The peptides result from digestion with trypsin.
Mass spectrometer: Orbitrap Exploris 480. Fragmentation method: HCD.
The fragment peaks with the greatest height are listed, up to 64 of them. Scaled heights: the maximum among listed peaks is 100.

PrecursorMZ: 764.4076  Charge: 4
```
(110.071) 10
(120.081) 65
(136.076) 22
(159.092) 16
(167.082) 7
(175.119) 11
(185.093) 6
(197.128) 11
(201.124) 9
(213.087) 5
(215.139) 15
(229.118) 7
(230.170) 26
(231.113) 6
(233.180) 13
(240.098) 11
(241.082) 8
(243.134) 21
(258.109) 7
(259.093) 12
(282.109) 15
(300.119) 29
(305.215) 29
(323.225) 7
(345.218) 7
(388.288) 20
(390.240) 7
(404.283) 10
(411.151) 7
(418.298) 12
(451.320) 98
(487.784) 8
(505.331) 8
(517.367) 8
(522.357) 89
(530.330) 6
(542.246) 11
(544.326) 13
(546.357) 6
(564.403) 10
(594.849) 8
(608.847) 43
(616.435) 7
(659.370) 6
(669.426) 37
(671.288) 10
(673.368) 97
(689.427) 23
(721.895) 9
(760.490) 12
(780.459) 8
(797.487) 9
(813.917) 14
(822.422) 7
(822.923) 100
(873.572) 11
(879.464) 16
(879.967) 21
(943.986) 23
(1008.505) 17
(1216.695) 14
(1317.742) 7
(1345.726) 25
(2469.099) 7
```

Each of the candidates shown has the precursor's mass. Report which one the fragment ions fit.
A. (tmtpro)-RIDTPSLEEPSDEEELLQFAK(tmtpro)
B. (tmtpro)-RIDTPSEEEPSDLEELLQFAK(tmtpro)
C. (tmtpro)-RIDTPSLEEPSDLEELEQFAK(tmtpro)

Pick C, (tmtpro)-RIDTPSLEEPSDLEELEQFAK(tmtpro).

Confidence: almost certain
Peak assignments:
b12++: 822.923
y1: 451.320
b9++: 673.368
y2: 522.357
imm F: 120.081
b8++: 608.847
y3: 669.426
intact tag: 305.215
internal PSD: 300.119
b9: 1345.726
b14++: 943.986
b3: 689.427
internal LE: 243.134
b13++ isotope: 879.967
b15++: 1008.505
b13++: 879.464
internal LE-CO: 215.139
internal PSD-H2O: 282.109
b8: 1216.695
b12-H2O++: 813.917
b7++: 544.326
internal EE: 259.093
internal EQ-H2O: 240.098
internal PSDLE: 542.246
internal PSDLEE: 671.288
y4: 797.487
internal SL: 201.124
b10++: 721.895
internal EE-H2O: 241.082
b6++: 487.784
y4-NH3: 780.459
y2-NH3: 505.331
internal ID: 229.118
internal EQ: 258.109
a9: 1317.742
b3++: 345.218
internal PS-H2O: 167.082
internal PS: 185.093